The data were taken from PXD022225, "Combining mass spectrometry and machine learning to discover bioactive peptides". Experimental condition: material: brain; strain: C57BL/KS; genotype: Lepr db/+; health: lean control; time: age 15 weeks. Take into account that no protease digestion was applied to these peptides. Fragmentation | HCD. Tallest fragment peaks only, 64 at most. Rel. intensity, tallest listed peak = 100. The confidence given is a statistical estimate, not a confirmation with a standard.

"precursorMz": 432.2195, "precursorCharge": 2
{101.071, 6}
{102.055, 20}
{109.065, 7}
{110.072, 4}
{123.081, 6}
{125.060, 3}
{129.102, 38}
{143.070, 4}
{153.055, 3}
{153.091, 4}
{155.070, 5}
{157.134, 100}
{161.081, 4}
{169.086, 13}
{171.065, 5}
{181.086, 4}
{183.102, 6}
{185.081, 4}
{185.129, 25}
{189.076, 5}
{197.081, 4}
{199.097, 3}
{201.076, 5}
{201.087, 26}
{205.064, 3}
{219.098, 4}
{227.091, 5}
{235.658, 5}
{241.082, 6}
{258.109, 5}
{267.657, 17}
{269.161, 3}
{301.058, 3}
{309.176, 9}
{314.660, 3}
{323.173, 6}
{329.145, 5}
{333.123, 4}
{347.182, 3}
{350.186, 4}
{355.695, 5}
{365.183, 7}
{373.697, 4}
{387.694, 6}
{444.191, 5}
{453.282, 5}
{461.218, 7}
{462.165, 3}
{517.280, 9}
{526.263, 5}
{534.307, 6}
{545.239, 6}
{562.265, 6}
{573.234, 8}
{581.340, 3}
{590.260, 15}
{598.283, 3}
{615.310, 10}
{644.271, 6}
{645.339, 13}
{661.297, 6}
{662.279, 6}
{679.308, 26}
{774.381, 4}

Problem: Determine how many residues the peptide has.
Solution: The peptide is 8 residues long.

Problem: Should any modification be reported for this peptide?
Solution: Yes. To report: oxidation on M5.

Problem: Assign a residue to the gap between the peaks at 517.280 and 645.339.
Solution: Observed difference: 128.059. Matching residue: glutamine (Q). Residue mass: 128.059.

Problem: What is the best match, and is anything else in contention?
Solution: AIKGM[+15.9949]QEA
Estimated confidence: 0.98

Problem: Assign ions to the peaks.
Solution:
101.071: imm(Q)
102.055: imm(E)
157.134: a2
185.129: b2
201.087: y2-H2O
205.064: internal GM[+15.9949]
219.098: y2
258.109: internal QE
314.660: b6-NH3++
323.173: b6++
329.145: y3-H2O
333.123: internal GM[+15.9949]Q
387.694: b7++
453.282: b5-CH4SO
461.218: internal KGM[+15.9949]Q
462.165: internal GM[+15.9949]QE
517.280: b5
581.340: b6-CH4SO
615.310: y6-CH4SO
645.339: b6
661.297: y6-H2O
662.279: y6-NH3
679.308: y6
774.381: b7

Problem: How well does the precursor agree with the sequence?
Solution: +3.0 ppm, based on a calculated m/z of 432.2182.

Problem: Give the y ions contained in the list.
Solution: y2 and y6.

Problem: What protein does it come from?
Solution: Amphiphysin (Amph, Q7TQF7), residues 66 to 73 (other genes whose proteins hold it: 1).

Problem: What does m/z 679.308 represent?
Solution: The peak at m/z 679.308 comes from y6, that is, the last 6 residues (KGMQEA), charge 1+.